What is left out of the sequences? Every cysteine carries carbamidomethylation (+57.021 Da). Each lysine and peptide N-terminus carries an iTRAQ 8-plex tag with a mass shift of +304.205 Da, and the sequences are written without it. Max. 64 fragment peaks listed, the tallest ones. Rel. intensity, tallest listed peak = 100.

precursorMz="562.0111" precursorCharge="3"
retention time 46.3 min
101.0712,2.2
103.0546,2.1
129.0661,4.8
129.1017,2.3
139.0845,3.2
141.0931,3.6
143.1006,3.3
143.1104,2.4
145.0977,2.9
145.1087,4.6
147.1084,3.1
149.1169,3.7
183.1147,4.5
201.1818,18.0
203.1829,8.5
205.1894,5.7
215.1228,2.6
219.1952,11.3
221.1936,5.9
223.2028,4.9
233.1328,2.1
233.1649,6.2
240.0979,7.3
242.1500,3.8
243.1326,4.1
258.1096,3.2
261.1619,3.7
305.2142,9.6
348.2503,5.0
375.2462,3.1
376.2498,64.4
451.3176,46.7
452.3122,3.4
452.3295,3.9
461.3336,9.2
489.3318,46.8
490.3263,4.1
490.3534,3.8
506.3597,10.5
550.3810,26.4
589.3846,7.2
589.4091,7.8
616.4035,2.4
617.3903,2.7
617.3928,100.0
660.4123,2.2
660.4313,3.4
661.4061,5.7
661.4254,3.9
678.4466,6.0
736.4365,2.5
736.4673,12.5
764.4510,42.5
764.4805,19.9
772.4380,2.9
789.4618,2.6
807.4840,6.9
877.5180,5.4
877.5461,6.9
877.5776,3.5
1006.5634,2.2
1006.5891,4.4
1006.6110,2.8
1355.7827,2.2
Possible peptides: {"ALQFLEQVK": "99%"}
Formula: C64[13C]14H130N18[15N]2O20; Calculated mass: 1683.0181 Da; Precursor error: -3.9 ppm; Explained intensity: 68%; Bond coverage: 8 of 8; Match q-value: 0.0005; Protein: Chaperonin containing TCP1 subunit 6A (CCT6A, A0ABI7XM07); Residues: 130-138; Protein's organism: Felis catus; Order taken from the database: none
Annotated peaks:
mz,ion
101.0712,Imm-Q
233.1649,internal FL-28
240.0979,internal EQ-18
242.1500,internal LQ
243.1326,internal LE
258.1096,internal EQ
261.1619,internal FL
305.2142,tag ion
348.2503,a1
376.2498,b1
451.3176,y1
461.3336,a2
489.3318,b2
550.3810,y2
617.3928,b3
660.4313,y3-18
661.4254,y3-17
678.4466,y3
736.4673,a4
764.4510,b4
807.4840,y4
877.5461,b5
1006.5891,b6

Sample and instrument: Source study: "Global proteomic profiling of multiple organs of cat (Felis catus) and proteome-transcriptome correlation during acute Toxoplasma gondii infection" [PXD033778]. This sample is of Felis catus origin. Conditions of this sample: time: 7 days post-infection. Digestion protease: trypsin. Measured on TripleTOF 5600.